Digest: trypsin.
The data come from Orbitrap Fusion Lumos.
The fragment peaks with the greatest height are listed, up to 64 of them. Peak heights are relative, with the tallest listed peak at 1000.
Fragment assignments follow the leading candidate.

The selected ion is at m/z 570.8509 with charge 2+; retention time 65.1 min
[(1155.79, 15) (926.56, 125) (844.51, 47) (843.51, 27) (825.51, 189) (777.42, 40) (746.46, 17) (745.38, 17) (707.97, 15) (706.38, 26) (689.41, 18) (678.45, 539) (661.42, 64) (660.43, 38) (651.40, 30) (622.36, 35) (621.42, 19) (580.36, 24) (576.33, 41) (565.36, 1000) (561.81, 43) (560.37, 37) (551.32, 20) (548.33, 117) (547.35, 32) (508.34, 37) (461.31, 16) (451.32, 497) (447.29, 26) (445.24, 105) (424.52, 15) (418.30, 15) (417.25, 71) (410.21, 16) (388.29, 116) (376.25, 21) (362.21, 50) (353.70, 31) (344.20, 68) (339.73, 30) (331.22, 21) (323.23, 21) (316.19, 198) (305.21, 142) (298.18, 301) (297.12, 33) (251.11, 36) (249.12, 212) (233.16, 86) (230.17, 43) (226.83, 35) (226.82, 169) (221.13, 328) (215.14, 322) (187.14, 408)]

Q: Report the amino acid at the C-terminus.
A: Lysine, written K.

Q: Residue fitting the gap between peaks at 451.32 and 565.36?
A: The distance between the peaks is 114.04, which fits the residue mass of asparagine (N), 114.04.

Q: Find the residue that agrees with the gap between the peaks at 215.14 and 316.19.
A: The gap is 101.05, which matches threonine (T), residue mass 101.05.

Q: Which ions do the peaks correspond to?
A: [(451.32, "y1"), (565.36, "y2"), (678.45, "y3"), (825.51, "y4"), (926.56, "y5"), (215.14, "b2"), (316.19, "b3"), (547.35, "y2-H2O"), (548.33, "y2-NH3"), (660.43, "y3-H2O"), (661.42, "y3-NH3"), (298.18, "b3-H2O"), (445.24, "b4-H2O"), (187.14, "a2"), (221.13, "internal TF-CO"), (249.12, "internal TF"), (344.20, "internal LTF-H2O"), (362.21, "internal LTF"), (305.21, "intact tag")]

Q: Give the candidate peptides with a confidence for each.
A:
  TLTFLNK[+304.2071] (confidence 99%)

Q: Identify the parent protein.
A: Large ribosomal subunit protein uL22 (rplV, Q6MJ19), residues 35 to 41.

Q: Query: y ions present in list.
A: y1, y2, y3, y4 and y5.

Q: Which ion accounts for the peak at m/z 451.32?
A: The identity of the m/z 451.32 peak is y1: the last residue (K), charge 1+.

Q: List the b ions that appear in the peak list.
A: b2 and b3.